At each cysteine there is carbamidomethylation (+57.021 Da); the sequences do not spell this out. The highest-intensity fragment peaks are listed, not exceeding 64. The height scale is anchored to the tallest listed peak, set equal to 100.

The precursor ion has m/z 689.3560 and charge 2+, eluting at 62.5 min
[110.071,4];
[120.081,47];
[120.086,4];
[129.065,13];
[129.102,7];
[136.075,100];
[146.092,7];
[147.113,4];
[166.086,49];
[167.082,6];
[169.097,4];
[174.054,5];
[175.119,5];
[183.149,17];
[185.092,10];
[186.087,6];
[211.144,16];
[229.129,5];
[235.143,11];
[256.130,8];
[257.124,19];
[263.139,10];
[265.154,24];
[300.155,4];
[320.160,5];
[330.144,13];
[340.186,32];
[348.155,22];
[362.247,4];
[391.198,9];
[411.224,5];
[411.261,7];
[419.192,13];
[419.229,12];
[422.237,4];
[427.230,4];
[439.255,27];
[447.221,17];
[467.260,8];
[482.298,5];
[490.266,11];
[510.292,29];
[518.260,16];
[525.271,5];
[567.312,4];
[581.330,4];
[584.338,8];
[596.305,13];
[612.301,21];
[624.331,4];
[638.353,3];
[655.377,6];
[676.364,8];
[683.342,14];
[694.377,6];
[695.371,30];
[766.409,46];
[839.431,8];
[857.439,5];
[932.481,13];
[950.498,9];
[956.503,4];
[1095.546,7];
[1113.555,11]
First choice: AGQPIEVAPSYVF (0.99)
Modifications: none
Elemental formula: C65H96N14O19
Mass error: -0.1 ppm
Bond coverage: 9 of 12
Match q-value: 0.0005
Measured neutral mass: 1376.697 Da
Specificity: one end was not made by the enzyme
Order not fixed by the main ion series: A1-G2, P4-I5, P9-S10
Annotated peaks: Y immonium at 136.075 | y1 at 166.086 | F immonium at 120.081 | b8 at 766.409 | internal PIE at 340.186 | b7 at 695.371 | internal PIEVA at 510.292 | internal PIEV at 439.255 | y2 at 265.154 | internal PSY at 348.155 | y5 at 612.301 | b3 at 257.124 | internal PSYV at 447.221 | internal PI-CO at 183.149 | internal PI at 211.144 | y6 at 683.342 | b6 at 596.305 | b10-H2O at 932.481 | internal PSY-H2O at 330.144 | b2 at 129.065 | internal APSY at 419.192 | internal YV-CO at 235.143 | b11 at 1113.555 | internal YV at 263.139 | internal PS at 185.092 | b10 at 950.498 | internal APS at 256.130 | b5 at 467.260 | b11-H2O at 1095.546 | internal PS-H2O at 167.082 | internal GQ at 186.087 | a3 at 229.129 | internal AP at 169.097 | internal EVA at 300.155

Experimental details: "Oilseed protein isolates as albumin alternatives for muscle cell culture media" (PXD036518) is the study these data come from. The study tests bulk oilseed protein isolates from rapeseed, cottonseed and soybean as cheap replacements for recombinant albumin in serum-free media for bovine muscle stem cells. The isolates were characterized by shotgun proteomics to relate their protein composition to their function in culture. The sample: organism: Brassica napus; material: rapeseed protein isolate; extract: alkaline extraction, acid precipitation, soluble at pH 7.2, ultrafiltration 3 kDa. The proteins had been digested by trypsin. The spectra come from Orbitrap Exploris 480, and fragmentation was by HCD.